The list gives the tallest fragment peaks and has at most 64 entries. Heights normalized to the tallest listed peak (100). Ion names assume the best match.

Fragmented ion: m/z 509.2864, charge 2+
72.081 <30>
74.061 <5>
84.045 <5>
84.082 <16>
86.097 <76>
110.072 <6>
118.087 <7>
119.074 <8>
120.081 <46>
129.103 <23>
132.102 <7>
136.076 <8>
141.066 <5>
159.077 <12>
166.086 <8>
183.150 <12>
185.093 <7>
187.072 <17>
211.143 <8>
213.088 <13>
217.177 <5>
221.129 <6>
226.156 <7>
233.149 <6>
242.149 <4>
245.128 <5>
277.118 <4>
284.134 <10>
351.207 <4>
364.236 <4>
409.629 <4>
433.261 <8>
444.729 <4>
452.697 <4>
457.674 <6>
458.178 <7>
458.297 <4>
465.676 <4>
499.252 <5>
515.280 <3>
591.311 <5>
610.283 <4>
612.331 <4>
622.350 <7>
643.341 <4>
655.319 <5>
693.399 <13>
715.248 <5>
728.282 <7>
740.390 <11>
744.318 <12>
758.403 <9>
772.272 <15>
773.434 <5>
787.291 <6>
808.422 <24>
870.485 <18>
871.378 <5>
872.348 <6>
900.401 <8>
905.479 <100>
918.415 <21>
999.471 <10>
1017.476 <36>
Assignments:
132.102: y(1) +L
233.149: y(2) +T
458.297: y(4) +PK
773.434: y(7) +LDS
870.485: y(8) +P
245.128: b(2) +FP
643.341: y(6)-NH3
74.061: imm. T
84.082: imm. K-NH3
86.097: imm. L/I
120.081: imm. F
ID: FPLDSPKTL
Confidence in the match: almost certain
Monoisotopic mass: 1016.5542 Da
Precursor mass error: +3.9 ppm
Intensity explained: 25%
Backbone bonds with an ion: 5 of 8
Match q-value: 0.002
From protein: Zinc finger protein 318 (ZNF318, Q5VUA4)
Residues: 2071-2079
Species: Homo sapiens
Precursor neutral mass: 1016.558 Da
Order not shown by the fragments: L3-S5, P6-K7

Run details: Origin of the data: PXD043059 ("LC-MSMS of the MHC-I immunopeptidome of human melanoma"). The sample was obtained from Homo sapiens. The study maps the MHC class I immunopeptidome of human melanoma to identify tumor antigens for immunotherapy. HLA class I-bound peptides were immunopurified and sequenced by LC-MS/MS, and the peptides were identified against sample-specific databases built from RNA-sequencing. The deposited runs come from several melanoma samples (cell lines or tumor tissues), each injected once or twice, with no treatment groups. Recorded for this sample: extract: MHC class I immunoprecipitated peptides. The peptides went into the measurement without being digested by a protease. Instrument | orbitrap.